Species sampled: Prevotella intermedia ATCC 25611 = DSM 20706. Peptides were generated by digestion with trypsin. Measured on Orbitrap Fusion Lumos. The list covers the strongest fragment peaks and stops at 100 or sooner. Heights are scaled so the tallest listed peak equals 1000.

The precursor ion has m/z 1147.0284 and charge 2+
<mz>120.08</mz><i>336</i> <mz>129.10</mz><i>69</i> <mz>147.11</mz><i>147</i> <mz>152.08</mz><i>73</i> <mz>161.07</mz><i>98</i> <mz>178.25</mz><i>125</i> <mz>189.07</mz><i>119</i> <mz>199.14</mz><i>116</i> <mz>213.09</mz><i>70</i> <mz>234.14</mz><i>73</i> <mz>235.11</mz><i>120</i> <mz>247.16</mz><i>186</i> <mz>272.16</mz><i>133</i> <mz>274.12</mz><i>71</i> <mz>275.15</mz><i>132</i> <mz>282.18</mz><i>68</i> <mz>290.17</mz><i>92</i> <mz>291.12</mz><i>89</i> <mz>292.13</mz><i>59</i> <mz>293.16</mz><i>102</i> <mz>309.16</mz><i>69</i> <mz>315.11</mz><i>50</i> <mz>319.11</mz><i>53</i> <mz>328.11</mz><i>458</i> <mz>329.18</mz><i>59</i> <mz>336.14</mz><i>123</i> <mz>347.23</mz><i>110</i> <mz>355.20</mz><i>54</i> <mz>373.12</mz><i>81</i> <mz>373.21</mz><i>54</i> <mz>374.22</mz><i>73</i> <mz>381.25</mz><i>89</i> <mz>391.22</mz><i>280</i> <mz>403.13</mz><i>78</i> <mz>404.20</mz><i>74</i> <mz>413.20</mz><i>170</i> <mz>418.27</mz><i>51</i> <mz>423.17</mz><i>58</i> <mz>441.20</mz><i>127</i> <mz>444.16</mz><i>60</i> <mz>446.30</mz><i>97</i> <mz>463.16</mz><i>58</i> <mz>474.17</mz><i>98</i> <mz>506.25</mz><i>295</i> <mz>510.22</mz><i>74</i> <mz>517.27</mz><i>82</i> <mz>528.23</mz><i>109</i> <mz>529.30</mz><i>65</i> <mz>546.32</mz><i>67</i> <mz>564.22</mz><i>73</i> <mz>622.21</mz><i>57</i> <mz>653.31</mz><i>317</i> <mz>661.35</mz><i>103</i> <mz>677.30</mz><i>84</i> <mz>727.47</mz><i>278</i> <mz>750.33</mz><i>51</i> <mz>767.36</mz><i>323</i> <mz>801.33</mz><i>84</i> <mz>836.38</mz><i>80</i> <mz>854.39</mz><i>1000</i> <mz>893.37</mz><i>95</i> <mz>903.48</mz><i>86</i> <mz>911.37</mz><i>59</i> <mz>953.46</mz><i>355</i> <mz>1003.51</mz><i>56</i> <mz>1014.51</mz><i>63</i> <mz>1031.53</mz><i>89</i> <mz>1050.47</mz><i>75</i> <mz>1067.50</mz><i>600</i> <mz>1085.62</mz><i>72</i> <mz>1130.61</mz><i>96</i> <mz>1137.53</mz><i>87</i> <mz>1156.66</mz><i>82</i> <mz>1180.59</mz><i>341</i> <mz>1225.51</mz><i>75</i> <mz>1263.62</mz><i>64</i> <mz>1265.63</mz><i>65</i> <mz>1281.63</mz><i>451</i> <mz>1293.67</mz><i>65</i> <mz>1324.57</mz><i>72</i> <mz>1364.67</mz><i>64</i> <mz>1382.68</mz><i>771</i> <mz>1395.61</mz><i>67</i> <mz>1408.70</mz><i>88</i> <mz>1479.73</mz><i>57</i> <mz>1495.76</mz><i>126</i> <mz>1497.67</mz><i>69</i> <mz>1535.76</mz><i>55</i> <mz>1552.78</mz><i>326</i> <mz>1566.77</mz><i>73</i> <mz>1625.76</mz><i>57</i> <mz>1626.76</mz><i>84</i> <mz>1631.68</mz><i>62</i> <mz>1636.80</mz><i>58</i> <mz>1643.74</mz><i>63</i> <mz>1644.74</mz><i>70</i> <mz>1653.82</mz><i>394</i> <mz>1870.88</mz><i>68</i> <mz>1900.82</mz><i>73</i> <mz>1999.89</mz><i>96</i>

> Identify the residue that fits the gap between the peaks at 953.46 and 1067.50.
Peak-to-peak difference 114.04; matches asparagine (N), residue mass 114.04.

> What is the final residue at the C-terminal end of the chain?
Lysine, symbol K.

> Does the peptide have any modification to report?
Yes, the peptide has carbamidomethylation on C6 and methylation on E20.

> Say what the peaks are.
854.39  y7
1382.68  y12
1067.50  y9
1281.63  y11
953.46  y8
1180.59  y10
120.08  immonium F
1552.78  y14
767.36  y6
653.31  y5
506.25  y4
391.22  y3
147.11  y1
272.16  y2-H2O
1495.76  y13
336.14  b3
235.11  FS internal
189.07  b2
161.07  a2
893.37  b9-H2O
290.17  y2
836.38  y7-H2O
1050.47  y9-NH3
274.12  FSG-H2O internal
129.10  y1-H2O
1870.88  y17
1364.67  y12-H2O
1263.62  y11-H2O
292.13  FSG internal
329.18  TLN internal
911.37  b9
1636.80  y15-NH3
423.17  b4
622.21  b6-H2O
1535.76  y14-NH3
373.21  y3-H2O
319.11  GC[+57.0215]T internal
750.33  y6-NH3

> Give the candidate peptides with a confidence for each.
GMFSGC[+57.0215]TGLTTLNVSNFDTE[+14.0157]K
Estimated probability: 0.90